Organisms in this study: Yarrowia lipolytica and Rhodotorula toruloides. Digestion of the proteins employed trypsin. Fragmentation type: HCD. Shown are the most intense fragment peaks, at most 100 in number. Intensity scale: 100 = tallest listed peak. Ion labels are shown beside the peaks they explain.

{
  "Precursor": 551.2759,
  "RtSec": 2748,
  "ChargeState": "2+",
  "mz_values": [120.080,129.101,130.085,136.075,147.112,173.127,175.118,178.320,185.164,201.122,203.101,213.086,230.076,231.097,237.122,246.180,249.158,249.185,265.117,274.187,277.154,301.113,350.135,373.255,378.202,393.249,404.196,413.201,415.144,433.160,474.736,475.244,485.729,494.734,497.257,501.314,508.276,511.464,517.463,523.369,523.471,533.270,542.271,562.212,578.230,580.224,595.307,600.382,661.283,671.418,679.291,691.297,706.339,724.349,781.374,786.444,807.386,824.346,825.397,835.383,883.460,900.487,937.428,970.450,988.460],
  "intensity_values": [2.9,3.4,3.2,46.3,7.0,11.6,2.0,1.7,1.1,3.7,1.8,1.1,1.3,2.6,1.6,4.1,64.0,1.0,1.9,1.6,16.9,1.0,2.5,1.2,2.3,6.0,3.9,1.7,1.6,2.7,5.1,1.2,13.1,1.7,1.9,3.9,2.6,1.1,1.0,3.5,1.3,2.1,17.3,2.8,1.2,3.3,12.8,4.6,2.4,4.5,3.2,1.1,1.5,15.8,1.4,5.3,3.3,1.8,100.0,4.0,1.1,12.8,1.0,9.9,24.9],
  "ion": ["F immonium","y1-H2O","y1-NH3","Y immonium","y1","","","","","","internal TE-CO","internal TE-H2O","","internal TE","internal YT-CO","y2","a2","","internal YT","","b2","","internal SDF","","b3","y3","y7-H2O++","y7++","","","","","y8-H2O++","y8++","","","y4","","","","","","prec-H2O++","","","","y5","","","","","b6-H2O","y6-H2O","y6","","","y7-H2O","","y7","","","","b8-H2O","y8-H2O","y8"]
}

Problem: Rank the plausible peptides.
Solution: LYTESDFVK
Confidence in the match: almost certain, 99%